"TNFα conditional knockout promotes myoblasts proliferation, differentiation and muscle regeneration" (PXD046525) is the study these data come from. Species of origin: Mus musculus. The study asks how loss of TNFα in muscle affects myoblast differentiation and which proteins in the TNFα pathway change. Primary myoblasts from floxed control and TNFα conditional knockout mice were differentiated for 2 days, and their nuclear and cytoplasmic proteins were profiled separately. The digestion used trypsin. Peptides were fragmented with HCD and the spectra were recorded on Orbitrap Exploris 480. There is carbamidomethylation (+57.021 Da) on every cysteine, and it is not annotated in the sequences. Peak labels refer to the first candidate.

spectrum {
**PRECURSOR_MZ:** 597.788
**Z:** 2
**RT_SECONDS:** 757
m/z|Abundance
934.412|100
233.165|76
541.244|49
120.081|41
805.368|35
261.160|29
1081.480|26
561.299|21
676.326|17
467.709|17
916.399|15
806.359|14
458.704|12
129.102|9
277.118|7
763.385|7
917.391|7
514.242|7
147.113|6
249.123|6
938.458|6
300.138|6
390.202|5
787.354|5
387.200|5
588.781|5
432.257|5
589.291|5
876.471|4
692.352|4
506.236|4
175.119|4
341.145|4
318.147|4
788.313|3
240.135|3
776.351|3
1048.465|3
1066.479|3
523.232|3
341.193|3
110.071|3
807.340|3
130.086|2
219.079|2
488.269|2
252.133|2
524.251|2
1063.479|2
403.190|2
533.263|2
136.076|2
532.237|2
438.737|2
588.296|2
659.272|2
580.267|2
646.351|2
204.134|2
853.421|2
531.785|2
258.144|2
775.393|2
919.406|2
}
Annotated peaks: 147.113 is y_1, 432.257 is y_3, 561.299 is y_4, 676.326 is y_5, 805.368 is y_6, 403.190 is y_6^2, 934.412 is y_7, 467.709 is y_7^2, 1081.480 is y_8, 541.244 is y_8^2, 261.160 is b_2, 390.202 is b_3, 1048.465 is b_8, 129.102 is y_1-H2O, 130.086 is y_1-NH3, 258.144 is y_2-H2O, 787.354 is y_6-H2O, 916.399 is y_7-H2O, 917.391 is y_7-NH3, 458.704 is y_7-H2O^2, 1063.479 is y_8-H2O, 532.237 is y_8-H2O^2, 233.165 is a_2, 588.781 is precursor-H2O^2, 249.123 is int. FE-CO, 277.118 is int. FE, 120.081 is imm(F)
Top candidate: LFEEDEREK
Estimated probability: 99%
Modified residues: none | Chemical formula: C51H79N13O20 | Calculated monoisotopic mass: 1193.5564 Da | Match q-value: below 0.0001 | Measured neutral mass: 1193.561 Da | Order not fixed by the main ion series: R7-E8